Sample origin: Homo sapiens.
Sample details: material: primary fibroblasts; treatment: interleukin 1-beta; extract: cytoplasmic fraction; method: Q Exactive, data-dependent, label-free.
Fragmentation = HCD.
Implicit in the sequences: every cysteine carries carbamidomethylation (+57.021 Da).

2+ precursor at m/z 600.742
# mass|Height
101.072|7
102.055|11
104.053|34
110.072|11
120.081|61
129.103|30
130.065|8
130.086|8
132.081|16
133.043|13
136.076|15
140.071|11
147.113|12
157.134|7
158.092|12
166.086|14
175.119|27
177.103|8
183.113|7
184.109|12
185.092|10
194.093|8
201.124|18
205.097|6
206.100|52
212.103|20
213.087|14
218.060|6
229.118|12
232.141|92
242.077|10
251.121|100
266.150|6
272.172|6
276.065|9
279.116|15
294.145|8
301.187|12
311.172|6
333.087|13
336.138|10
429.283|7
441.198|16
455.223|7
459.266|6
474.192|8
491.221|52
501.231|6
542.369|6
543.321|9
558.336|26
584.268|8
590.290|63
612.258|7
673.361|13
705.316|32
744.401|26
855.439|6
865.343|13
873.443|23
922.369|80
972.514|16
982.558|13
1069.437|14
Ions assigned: y1 +R = 175.119, y2 +G = 232.141, y5 +GSD = 491.221, y6 +V = 590.290, y7 +D = 705.316, y8 +C = 865.343, y9 +G = 922.369, y10 +F = 1069.437, b2 +MF = 279.116, b3 +G = 336.138, y1-NH3 = 158.092, y5-NH3 = 474.192, a2 = 251.121, FG-CO internal = 177.103, FG internal = 205.097, GC internal = 218.060, CD internal = 276.065, GCD internal = 333.087, M immonium = 104.053, F immonium = 120.081, C(cam) immonium = 133.043
Match: MFGCDVGSDGR
Posterior probability: 99%
Modified residues: only the fixed ones
Molecular formula: C47H73N15O18S2